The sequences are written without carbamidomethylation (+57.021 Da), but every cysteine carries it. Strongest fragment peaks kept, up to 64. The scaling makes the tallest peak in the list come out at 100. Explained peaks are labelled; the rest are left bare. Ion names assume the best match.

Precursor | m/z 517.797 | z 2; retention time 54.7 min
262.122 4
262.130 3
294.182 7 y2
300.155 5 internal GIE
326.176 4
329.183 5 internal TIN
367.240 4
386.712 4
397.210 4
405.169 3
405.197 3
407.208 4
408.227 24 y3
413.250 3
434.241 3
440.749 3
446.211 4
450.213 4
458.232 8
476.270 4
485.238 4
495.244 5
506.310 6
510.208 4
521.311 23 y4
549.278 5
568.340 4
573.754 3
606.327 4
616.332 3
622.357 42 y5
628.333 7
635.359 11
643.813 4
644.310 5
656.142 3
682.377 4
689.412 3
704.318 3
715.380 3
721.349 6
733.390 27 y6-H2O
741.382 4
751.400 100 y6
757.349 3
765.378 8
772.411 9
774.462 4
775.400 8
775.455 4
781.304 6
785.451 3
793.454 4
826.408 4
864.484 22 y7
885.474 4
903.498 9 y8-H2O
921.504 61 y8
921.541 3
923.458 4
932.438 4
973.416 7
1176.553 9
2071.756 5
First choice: LGIETINFK [65%] / IGIETINFK [35%]
Leucine and isoleucine cannot be told apart here.

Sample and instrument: Source species: Adineta vaga. The sample: material: whole animal soluble protein extract. Peptides were generated by digestion with trypsin. Instrument: timsTOF Pro.